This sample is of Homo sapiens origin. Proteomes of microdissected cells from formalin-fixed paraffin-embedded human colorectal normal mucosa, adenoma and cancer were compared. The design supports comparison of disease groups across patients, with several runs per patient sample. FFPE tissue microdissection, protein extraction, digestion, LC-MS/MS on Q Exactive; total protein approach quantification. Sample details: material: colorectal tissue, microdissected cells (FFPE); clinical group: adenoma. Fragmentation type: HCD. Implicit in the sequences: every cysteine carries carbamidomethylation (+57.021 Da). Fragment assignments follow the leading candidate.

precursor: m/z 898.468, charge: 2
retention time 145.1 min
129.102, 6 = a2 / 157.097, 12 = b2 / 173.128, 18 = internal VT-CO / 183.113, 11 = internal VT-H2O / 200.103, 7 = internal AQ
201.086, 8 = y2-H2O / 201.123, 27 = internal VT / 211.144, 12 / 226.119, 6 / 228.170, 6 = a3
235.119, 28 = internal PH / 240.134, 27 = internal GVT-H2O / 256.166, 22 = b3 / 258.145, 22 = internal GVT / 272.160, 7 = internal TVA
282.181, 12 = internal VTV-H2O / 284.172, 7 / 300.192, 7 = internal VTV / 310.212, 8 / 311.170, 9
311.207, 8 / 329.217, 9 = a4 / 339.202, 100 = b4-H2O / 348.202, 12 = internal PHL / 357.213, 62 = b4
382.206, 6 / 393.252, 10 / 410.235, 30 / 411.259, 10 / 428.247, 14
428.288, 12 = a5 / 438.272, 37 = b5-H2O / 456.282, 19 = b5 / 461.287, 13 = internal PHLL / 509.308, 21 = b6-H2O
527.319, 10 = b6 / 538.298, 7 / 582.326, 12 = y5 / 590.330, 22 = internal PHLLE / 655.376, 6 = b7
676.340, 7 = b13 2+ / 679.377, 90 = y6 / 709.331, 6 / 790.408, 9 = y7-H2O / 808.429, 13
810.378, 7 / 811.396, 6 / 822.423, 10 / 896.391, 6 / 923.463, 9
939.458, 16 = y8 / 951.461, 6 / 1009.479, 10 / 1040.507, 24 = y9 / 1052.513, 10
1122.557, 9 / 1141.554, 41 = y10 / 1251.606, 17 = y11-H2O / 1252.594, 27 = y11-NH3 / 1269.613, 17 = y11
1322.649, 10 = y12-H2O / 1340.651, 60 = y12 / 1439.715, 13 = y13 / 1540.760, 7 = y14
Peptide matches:
#1 VGVTVAQTTMEPHLLEA (confident)
Mods: none
Matched intensity: 80%
Protein: Glutamine--tRNA ligase (QARS1, P47897)
Protein positions: 539-555
Organism: Homo sapiens